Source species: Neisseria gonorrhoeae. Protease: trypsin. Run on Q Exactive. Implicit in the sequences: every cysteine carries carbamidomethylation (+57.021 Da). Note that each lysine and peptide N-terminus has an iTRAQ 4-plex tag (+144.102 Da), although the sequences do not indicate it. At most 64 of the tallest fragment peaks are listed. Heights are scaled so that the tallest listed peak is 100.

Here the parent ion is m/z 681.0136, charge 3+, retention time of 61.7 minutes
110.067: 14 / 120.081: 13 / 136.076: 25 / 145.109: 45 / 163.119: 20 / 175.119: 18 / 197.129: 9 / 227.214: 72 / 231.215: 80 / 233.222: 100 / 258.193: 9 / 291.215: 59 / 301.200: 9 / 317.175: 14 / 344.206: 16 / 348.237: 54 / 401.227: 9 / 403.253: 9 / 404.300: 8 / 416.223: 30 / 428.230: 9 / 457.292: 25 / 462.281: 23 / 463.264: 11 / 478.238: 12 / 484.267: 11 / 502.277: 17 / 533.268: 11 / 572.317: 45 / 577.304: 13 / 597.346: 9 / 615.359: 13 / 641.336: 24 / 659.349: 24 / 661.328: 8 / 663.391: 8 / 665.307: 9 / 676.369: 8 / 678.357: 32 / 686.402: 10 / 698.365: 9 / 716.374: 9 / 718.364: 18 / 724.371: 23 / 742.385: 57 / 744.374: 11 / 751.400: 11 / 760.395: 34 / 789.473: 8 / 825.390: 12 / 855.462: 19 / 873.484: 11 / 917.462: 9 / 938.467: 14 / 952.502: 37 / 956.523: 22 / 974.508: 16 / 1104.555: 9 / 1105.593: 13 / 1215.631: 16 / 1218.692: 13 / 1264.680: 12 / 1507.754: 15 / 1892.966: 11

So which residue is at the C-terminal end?
Lysine (K)

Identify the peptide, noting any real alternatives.
  AAGIDSTITEIM[Oxidation]TDNGK (prob. 90%)

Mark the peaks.
145.109 cleaved tag | 291.215 y1 | 344.206 b3 | 348.237 y2 | 457.292 b4 | 462.281 y3 | 572.317 b5 | 577.304 y4 | 641.336 y10++ | 659.349 b6 | 661.328 y5-NH3 | 678.357 y5 | 742.385 b7-H2O | 760.395 b7 | 825.390 y6 | 855.462 b8-H2O | 873.484 b8 | 938.467 y7 | 956.523 b9-H2O

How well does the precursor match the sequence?
The calculated value is m/z 681.0169, and the resulting error is -4.8 ppm.

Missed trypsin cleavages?
No, none.

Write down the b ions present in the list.
b3, b4, b5, b6, b7 and b8.